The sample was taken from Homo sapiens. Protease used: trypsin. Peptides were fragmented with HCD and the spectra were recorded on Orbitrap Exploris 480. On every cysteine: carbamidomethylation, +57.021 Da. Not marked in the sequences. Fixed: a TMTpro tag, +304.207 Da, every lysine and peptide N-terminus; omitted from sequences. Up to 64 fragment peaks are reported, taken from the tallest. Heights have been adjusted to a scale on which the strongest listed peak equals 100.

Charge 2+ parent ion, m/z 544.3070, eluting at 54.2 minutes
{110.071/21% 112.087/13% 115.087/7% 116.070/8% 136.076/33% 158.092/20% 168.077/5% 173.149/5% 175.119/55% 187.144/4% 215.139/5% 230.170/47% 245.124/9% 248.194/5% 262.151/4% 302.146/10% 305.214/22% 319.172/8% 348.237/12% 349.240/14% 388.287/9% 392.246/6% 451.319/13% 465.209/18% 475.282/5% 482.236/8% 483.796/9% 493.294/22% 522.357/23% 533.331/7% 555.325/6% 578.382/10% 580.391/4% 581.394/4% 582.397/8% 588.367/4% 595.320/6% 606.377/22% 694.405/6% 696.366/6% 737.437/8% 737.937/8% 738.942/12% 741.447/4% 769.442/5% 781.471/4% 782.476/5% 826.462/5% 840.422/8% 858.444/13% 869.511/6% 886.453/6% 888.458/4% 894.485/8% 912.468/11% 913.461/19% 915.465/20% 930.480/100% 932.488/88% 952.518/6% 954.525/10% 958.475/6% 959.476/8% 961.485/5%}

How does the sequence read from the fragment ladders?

Precursor m/z = 544.3070, charge = 2+, neutral mass = 1086.599 Da.

y ions in order from the C-terminus, measured from water plus a proton (19.018):
y1 175.119: +156.101 = R
y2 262.151: +87.032 = S
y3 319.172: +57.021 = G
y4 482.236: +163.064 = Y
y5 595.320: +113.084 = L/I
y6 696.366: +101.046 = T
Step from the final y ion to the whole peptide (MH+): 391.24 = S with the terminal +304.21

Series: b; read from: N-terminus; start: a proton (1.007):
b1 392.246: +391.239 = S with the terminal +304.21
b2 493.294: +101.048 = T
b3 606.377: +113.083 = L/I
b4 769.442: +163.065 = Y
b5 826.462: +57.020 = G
Spacing between the final b ion and MH+ minus water: 243.13 = maybe R + S; order not shown

The spectrum is assigned to STIYGSR, calculated mass 1086.599 Da. The steps do not tell L from I, so the letters chosen there are not shown by the ladders.

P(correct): 0.99
Fragment matches:
112.09: R-NH3 immonium
136.08: Y immonium
158.09: y1-NH3
175.12: y1
245.12: y2-NH3
262.15: y2
302.15: y3-NH3
305.21: intact tag
319.17: y3
392.25: b1
465.21: y4-NH3
475.28: b2-H2O
482.24: y4
493.29: b2
578.38: a3
588.37: b3-H2O
595.32: y5
606.38: b3
696.37: y6
741.45: a4
769.44: b4
826.46: b5